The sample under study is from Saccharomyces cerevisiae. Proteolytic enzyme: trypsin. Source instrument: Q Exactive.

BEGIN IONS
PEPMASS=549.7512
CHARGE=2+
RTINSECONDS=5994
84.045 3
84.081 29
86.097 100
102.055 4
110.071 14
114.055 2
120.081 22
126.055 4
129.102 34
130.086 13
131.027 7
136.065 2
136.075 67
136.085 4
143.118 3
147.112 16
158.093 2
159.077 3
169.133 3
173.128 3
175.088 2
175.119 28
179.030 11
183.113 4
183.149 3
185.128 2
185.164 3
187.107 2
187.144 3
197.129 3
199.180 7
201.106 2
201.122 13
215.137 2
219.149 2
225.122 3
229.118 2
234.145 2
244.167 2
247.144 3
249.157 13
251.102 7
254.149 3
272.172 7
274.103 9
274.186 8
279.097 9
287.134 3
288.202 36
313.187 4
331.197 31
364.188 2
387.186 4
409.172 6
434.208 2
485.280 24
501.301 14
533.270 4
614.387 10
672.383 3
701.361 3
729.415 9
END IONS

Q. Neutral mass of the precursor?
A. By the relation M = (m/z − 1.00728) × 2, M is 1097.488 Da.

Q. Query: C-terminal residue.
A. Lysine, symbol K.

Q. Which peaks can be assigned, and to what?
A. y1 = 147.11; y2 = 234.15; y3 = 331.20; y5 = 501.30; y6 = 614.39; y7 = 729.42; y1-H2O = 129.10; y1-NH3 = 130.09; y3-H2O = 313.19; a2 = 179.03; int(DI-CO) = 201.12; int(DI) = 229.12; int(YD-CO) = 251.10; int(YD) = 279.10; Imm-K-NH3 = 84.08; Imm-L/I = 86.10; Imm-Y = 136.08

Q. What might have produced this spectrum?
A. GC[+45.9877]YDIGLPSK
Certainty: 0.99